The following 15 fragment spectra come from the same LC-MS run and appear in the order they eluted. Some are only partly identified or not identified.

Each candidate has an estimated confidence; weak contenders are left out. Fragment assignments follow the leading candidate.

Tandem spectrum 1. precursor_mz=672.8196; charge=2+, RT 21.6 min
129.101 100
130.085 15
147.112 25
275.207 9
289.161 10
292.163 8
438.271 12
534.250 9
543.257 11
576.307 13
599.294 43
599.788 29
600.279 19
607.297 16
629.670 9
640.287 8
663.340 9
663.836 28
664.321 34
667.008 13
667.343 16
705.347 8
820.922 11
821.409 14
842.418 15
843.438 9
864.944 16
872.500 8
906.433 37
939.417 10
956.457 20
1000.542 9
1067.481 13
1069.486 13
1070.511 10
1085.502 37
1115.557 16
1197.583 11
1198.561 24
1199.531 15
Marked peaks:
y1 147.112
y2 275.207
y5 576.307
y6 705.347
y7 842.418
y8 956.457
y9 1085.502
y9++ 543.257
y10++ 607.297
b5 640.287
y1-H2O 129.101
y1-NH3 130.085
y8-NH3 939.417
y9-H2O 1067.481
y9-H2O++ 534.250
parent-NH3++ 664.321
Peptide call: MKENHEFD(-18.01)GKK
Match confidence: good, 85%
Formula: C58H89N17O18S
Calculated mass: 1343.6292 Da
Bonds covered: 8 of 10

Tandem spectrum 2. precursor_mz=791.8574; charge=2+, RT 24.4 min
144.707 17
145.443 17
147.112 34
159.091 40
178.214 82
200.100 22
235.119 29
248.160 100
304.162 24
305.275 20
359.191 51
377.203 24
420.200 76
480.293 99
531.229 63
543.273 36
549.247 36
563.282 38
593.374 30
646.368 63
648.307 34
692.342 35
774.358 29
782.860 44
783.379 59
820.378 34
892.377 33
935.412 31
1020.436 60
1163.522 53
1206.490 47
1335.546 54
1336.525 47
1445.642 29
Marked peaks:
y1 147.112
y2 248.160
y3 377.203
y4 563.282
y7 820.378
y8 935.412
y10 1163.522
y13 1445.642
b4 420.200
b5 549.247
b6 648.307
b8 892.377
b10 1020.436
b12 1335.546
y3-H2O 359.191
b5-H2O 531.229
parent-H2O++ 782.860
Imm-W 159.091
Peptide call: HD(-18.01)GKEVDEGAWETK
Match confidence: fair, 75%

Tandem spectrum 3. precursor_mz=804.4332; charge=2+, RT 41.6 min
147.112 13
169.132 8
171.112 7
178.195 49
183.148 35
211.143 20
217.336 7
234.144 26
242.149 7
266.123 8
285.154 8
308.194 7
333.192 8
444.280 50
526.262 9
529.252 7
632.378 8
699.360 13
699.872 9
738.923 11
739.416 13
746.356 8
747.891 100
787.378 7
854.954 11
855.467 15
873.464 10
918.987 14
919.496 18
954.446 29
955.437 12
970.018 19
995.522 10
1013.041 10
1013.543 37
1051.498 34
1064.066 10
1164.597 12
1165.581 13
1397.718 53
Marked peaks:
y1 147.112
y2 234.144
y4 444.280
y7 873.464
y12 1397.718
y12++ 699.360
y13++ 747.891
b2 211.143
b3 308.194
a2 183.148
internal LQ 242.149
Peptide call: IPPLQADK(+57.02)EDPISK
Match confidence: fair, 65%
Alternative assignments: IPPLQADKE(+57.02)DPISK - speculative, 5%

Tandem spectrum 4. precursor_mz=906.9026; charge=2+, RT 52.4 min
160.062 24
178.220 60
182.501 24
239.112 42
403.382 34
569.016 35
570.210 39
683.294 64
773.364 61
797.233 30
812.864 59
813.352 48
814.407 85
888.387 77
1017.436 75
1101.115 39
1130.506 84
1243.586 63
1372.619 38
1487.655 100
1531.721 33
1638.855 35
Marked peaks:
y6 773.364
y7 888.387
y8 1017.436
y9 1130.506
y10 1243.586
y11 1372.619
y12 1487.655
y13++ 812.864
b5 570.210
b6 683.294
internal TH 239.112
Peptide call: STHS(+27.99)ELLEDYYQSGR
Match confidence: good, 90%
Formula: C77H113N21O30
Calculated mass: 1811.7962 Da
Bonds covered: 8 of 14

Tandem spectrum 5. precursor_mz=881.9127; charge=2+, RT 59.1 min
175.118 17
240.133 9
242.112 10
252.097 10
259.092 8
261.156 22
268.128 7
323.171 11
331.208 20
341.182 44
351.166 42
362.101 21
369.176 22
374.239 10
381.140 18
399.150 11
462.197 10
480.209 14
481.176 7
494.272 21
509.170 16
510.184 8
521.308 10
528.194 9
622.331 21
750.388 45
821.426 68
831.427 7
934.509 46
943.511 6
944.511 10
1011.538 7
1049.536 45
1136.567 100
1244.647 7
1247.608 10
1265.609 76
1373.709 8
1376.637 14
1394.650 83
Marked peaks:
y1 175.118
y3 331.208
y4 494.272
y5 622.331
y6 750.388
y7 821.426
y8 934.509
y9 1049.536
y10 1136.567
y11 1265.609
y12 1394.650
b3 268.128
b4 369.176
y11-H2O 1247.608
y12-H2O 1376.637
b4-H2O 351.166
b5-H2O 480.209
a3 240.133
a4 341.182
internal EE 259.092
internal D(-18.01)ATE 399.150
Peptide call: VD(-18.01)ATEESDLAQQYGVR
Match confidence: fair, 80%
Alternative assignments: VDAT(-18.01)EESDLAQQYGVR - speculative, 5%

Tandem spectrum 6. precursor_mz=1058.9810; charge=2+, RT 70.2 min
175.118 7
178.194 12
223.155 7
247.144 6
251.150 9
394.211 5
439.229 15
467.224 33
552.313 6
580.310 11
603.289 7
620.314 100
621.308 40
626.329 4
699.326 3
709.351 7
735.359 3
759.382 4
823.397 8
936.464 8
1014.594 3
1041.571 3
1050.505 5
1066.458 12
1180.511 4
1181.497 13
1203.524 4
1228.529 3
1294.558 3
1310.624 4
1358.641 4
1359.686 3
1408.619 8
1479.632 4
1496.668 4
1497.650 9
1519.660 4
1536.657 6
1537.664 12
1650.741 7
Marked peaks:
y1 175.118
y5 620.314
y9 1066.458
y10 1181.497
y11 1294.558
y12 1408.619
y13 1537.664
y14 1650.741
b4 467.224
b5 580.310
b6 709.351
b7 823.397
b8 936.464
b13 1497.650
y5-NH3 603.289
y13-H2O 1519.660
b13-H2O 1479.632
a4 439.229
a5 552.313
internal LH-CO 223.155
internal LH 251.150
Peptide call: SELHIENLN(+0.98)MEADPGQYR
Match confidence: good, 90%
Formula: C89H137N25O33S
Calculated mass: 2115.9531 Da
Bonds covered: 8 of 17

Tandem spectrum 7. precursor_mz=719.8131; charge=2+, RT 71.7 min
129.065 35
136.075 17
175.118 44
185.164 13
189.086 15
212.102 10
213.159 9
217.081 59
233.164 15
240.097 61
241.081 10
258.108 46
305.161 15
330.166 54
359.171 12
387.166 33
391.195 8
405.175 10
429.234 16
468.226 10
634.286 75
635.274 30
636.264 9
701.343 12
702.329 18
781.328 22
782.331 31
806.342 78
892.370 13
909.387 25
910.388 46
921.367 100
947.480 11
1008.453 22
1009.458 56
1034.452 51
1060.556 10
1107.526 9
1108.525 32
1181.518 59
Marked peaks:
y1 175.118
y3 391.195
y7 806.342
y8 921.367
y9 1034.452
y10 1181.518
b2 258.108
b3 405.175
b2-H2O 240.097
b2-NH3 241.081
b3-H2O 387.166
internal TS(+27.99)-CO 189.086
internal TS(+27.99) 217.081
Peptide call: EQFLDGDGWTS(+27.99)R
Match confidence: fair, 65%
Alternative assignments: EQFLDGDGWT(+27.99)SR - speculative, 25%

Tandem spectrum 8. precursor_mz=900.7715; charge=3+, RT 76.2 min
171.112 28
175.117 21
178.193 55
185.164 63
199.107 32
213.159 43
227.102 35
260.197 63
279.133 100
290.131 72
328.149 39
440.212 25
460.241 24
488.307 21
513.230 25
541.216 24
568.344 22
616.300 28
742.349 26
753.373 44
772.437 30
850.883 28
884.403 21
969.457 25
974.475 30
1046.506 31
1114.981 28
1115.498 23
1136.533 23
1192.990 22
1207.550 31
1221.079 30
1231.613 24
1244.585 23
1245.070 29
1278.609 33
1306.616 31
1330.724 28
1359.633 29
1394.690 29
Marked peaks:
y2 260.197
y4 488.307
y6 772.437
y10 1231.613
y11 1394.690
y18++ 974.475
y23++ 1244.585
b2 213.159
b7 753.373
b13 1207.550
b14 1306.616
a2 185.164
Peptide call: LVSGMQHPGS(+27.99)AGGVYETTQHFIDIK
Match confidence: speculative, 35%

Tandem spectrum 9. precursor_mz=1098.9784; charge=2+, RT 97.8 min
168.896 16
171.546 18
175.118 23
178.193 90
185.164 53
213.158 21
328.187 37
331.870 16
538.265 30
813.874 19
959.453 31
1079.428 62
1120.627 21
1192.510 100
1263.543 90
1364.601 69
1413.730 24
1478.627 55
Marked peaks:
y1 175.118
y4 538.265
y9 1079.428
y10 1192.510
y11 1263.543
y12 1364.601
y13 1478.627
b2 213.158
b3 328.187
a2 185.164
Peptide call: VIDFDENTALD(-18.01)DAEEESFR
Match confidence: tentative, 40%
Alternative assignments: VIDFDENTALDD(-18.01)AEEESFR - tentative, 40%

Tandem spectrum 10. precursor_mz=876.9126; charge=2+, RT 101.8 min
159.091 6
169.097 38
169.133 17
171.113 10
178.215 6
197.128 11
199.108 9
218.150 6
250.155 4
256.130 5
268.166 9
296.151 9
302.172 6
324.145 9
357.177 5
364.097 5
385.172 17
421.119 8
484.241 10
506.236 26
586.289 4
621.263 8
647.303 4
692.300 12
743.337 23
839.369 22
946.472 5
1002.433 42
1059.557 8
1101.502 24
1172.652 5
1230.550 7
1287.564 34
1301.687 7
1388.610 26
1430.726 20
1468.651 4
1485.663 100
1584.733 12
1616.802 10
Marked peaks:
y4 506.236
y5 621.263
y6 692.300
y7 839.369
y8 1002.433
y9 1101.502
y10 1230.550
y11 1287.564
y12 1388.610
y13 1485.663
y13++ 743.337
y14 1584.733
b2 169.097
b3 268.166
y13-NH3 1468.651
b3-H2O 250.155
internal PV-CO 169.133
internal PT-CO 171.113
internal PV 197.128
internal PT 199.108
internal PTG 256.130
internal PTGE 385.172
internal PTGEV 484.241
internal PTGEVY 647.303
Peptide call: APVPTGEVYFADSFD(-18.01)R
Match confidence: fair, 65%
Alternative assignments: APVPTGEVYFADS(-18.01)FDR - speculative, 15%

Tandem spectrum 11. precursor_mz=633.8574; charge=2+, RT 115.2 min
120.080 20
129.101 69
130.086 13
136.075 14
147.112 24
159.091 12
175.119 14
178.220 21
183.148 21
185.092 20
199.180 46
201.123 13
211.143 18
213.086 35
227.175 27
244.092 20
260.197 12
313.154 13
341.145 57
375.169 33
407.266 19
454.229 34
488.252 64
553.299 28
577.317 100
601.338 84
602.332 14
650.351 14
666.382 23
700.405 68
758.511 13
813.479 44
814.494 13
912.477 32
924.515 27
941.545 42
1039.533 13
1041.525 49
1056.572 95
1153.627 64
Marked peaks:
y1 147.112
y3 375.169
y4 488.252
y5 601.338
y6 700.405
y8 941.545
y9 1056.572
y10 1153.627
y10++ 577.317
b2 211.143
b4 454.229
b6 666.382
y1-H2O 129.101
y1-NH3 130.086
y8-NH3 924.515
a2 183.148
internal PD-CO 185.092
internal IL-CO 199.180
internal PD 213.086
internal IL 227.175
internal DQ 244.092
internal PDQ 341.145
internal PDQLV 553.299
Peptide call: IPDQLVILD(-18.01)MK
Match confidence: good, 85%
Formula: C58H99N13O16S
Calculated mass: 1265.7053 Da
Bonds covered: 9 of 10

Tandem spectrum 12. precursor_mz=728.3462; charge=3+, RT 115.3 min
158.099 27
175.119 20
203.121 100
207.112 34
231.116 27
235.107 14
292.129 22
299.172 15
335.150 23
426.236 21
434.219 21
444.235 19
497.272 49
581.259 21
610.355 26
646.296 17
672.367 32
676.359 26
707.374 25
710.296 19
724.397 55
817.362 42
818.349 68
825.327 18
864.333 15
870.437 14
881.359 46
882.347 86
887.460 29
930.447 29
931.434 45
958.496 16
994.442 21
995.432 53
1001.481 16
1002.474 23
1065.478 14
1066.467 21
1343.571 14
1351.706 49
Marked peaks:
y1 175.119
y2 335.150
y3 434.219
y4 581.259
y5 710.296
y6 825.327
y7 882.347
y8 995.432
y9 1066.467
y11 1343.571
b2 231.116
y5-CH4SO 646.296
y7-CH4SO 818.349
y7-H2O 864.333
y8-CH4SO 931.434
y9-CH4SO 1002.474
a2 203.121
internal INA 299.172
internal PTIN 426.236
internal PTINA 497.272
internal PTINAI 610.355
Peptide call: MVPTINAINYALGN(+0.98)EM(+15.99)VC(+57.02)R
Match confidence: good, 85%
Alternative assignments: MVPTINAIN(+0.98)YALGNEM(+15.99)VC(+57.02)R - speculative, 15%
Formula: C92H151N25O30S3
Calculated mass: 2182.0221 Da
Bonds covered: 11 of 18

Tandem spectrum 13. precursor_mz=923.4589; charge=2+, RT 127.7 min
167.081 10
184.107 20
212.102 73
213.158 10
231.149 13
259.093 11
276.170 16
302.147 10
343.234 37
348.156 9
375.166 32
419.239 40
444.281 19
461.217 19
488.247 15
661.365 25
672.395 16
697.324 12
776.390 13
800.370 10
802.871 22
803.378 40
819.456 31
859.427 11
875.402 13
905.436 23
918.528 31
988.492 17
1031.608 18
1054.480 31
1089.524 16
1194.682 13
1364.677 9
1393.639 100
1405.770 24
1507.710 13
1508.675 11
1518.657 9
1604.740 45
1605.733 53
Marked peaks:
y3 419.239
y5 661.365
y6 776.390
y7 905.436
y11 1393.639
y11++ 697.324
y13 1604.740
y13++ 802.871
y13++ M+1 803.378
y13 M+1 1605.733
Peptide call: KIPNPD(-18.01)FFEDLEPFR
Match confidence: good, 85%
Formula: C88H124N20O24
Calculated mass: 1844.9097 Da
Bonds covered: 6 of 14

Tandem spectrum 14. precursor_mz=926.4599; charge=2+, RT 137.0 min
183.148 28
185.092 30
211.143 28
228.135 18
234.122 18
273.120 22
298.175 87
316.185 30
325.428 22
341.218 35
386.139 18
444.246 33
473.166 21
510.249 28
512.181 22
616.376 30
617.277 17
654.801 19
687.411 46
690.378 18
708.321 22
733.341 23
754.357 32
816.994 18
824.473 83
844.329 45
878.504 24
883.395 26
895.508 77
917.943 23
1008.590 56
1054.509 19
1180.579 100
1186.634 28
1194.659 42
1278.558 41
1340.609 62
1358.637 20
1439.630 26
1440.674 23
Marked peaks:
y5 616.376
y6 687.411
y7 824.473
y8 895.508
y9 1008.590
y10 1194.659
y12++ 690.378
b3 386.139
b4 473.166
b7 844.329
b5-H2O 512.181
parent-NH3++ 917.943
internal SGQ 273.120
Peptide call: C(+39.99)ELSGQWLAHAIQTVR
Match confidence: fair, 70%

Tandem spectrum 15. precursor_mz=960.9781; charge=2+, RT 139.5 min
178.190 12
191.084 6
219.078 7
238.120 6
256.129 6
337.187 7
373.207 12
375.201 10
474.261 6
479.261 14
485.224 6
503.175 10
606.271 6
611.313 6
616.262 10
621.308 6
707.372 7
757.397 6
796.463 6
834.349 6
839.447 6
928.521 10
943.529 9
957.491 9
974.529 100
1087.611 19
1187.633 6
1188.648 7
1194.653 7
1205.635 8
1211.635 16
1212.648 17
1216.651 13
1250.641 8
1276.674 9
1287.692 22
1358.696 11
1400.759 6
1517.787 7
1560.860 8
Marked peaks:
y4 479.261
y6 707.372
y9 974.529
y10 1087.611
y11 1216.651
y12 1287.692
y13 1400.759
b2 219.078
b9 834.349
y9-NH3 957.491
b6-H2O 503.175
b7-H2O 616.262
a2 191.084
internal INF 375.201
Peptide call: SMMGGGLAEIPGLS(+27.99)INFAK
Match confidence: tentative, 40%

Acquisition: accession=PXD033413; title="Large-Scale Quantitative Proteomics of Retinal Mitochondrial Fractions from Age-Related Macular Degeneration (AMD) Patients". The sample analysed here came from Homo sapiens. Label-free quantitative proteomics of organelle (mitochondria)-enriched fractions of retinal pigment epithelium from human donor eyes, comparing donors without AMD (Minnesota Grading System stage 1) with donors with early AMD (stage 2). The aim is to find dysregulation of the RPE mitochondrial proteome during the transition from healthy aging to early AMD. Conditions of this sample: material: retinal pigment epithelium, organelle-enriched fraction; clinical group: no AMD (Minnesota Grading System stage 1). The peptides come from proteins digested with trypsin. Instrument | Orbitrap Fusion Lumos.